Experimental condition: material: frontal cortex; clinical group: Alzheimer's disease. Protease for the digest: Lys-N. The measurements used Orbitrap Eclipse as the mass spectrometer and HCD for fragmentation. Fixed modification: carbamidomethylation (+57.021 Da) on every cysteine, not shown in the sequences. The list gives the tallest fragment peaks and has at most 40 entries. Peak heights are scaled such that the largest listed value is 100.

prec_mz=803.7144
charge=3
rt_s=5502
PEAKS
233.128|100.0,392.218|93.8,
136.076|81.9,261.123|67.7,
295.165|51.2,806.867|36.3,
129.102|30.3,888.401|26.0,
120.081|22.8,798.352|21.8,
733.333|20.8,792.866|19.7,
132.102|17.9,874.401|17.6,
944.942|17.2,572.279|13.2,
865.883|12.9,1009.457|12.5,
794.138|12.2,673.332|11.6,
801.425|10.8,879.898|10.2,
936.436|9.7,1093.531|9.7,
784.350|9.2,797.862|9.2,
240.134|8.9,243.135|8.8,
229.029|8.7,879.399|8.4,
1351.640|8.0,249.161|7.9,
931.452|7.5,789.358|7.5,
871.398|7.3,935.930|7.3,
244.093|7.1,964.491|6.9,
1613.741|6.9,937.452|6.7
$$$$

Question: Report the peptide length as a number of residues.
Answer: A total of 18 residues.

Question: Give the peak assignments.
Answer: 132.102 is y1, 295.165 is y2, 392.218 is y3, 572.279 is b4, 673.332 is b5, 801.425 is b6, 964.491 is b7, 1093.531 is b8, 733.333 is b11(2+), 806.867 is b12(2+), 888.401 is b13(2+), 944.942 is b14(2+), 1009.457 is b15(2+), 240.134 is b2-18, 797.862 is b12-18(2+), 798.352 is b12-17(2+), 879.399 is b13-18(2+), 935.930 is b14-18(2+), 936.436 is b14-17(2+), 233.128 is internal PY-28, 243.135 is internal LE, 244.093 is internal EN, 261.123 is internal PY, 120.081 is F immonium, 136.076 is Y immonium, 879.898 is b13-18(2+) isotope

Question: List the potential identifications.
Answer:
  KEQWTKYEEENFYLEPYL	confident, 99%

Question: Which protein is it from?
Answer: Cytochrome b-c1 complex subunit 7 (UQCRB, P14927), residues 78 to 95.

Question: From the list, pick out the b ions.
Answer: b4, b5, b6, b7, b8, b11, b12, b13, b14 and b15.

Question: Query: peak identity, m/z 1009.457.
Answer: m/z 1009.457 is b15(2+): the first 15 residues (KEQWTKYEEENFYLE), charge 2+.